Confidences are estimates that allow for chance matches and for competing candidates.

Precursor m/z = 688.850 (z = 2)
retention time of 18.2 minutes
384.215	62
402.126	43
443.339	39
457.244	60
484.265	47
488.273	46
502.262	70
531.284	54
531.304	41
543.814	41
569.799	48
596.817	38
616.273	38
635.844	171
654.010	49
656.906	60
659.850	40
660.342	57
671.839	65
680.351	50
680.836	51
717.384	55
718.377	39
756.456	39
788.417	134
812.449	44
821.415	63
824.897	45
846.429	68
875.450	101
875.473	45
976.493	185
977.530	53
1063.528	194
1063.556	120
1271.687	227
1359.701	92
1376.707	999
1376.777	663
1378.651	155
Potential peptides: {"ANKSTSAWGVEAR": "99%"}
PTMs: none
Formula: C58H93N19O20
Calculated mass: 1375.6844 Da
Backbone bonds with an ion: 6 of 12
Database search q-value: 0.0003
Residues whose order the peaks leave open: A1-K3, G9-R13
Annotation: y5 (531.28) | y6 (717.38) | y7 (788.42) | y8 (875.45) | y9 (976.49) | y10 (1063.53) | b5 (502.26) | b7 (660.34) | b8 (846.43) | y4-NH3 (457.24) | b5-H2O (484.27) | precursor-NH3 2+ (680.35) | precursor (1376.71)

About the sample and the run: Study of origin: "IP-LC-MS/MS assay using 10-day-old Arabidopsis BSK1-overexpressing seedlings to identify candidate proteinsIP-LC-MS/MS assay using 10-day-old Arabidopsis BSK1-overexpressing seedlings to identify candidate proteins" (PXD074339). Sample source (organism): Arabidopsis thaliana. Conditions of this sample: material: seedlings; time: 10 days; extract: anti-GFP immunoprecipitation. The peptides result from digestion with trypsin. Spectra were recorded on timsTOF Pro using CID fragmentation.